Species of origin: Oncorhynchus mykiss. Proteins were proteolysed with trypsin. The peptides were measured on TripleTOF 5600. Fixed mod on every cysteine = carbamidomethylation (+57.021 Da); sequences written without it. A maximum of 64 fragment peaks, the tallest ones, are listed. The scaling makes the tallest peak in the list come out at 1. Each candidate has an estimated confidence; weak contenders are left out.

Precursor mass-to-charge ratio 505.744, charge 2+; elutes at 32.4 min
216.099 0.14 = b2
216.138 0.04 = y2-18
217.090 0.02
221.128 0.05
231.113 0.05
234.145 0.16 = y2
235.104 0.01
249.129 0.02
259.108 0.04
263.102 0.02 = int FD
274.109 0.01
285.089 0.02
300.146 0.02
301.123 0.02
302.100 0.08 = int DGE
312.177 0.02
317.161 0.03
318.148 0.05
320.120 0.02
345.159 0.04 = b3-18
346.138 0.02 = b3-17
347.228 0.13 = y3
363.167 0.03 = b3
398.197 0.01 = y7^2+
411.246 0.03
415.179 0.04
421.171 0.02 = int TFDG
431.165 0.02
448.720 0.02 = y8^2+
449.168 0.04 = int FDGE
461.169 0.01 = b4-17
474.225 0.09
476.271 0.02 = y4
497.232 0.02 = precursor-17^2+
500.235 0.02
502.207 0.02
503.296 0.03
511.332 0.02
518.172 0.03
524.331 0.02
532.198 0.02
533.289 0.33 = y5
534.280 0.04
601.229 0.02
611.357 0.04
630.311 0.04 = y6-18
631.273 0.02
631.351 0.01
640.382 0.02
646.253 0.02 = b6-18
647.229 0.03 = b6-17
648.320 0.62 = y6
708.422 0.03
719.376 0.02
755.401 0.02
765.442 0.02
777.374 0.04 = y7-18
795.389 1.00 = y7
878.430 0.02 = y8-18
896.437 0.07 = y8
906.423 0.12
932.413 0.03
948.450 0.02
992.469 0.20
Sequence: NTFDGELSK
Probability correct: 99%
Modified residues: none
Elemental formula: C43H67N11O17
Theoretical neutral mass: 1009.4716 Da
Stretches of unproven order: S8-K9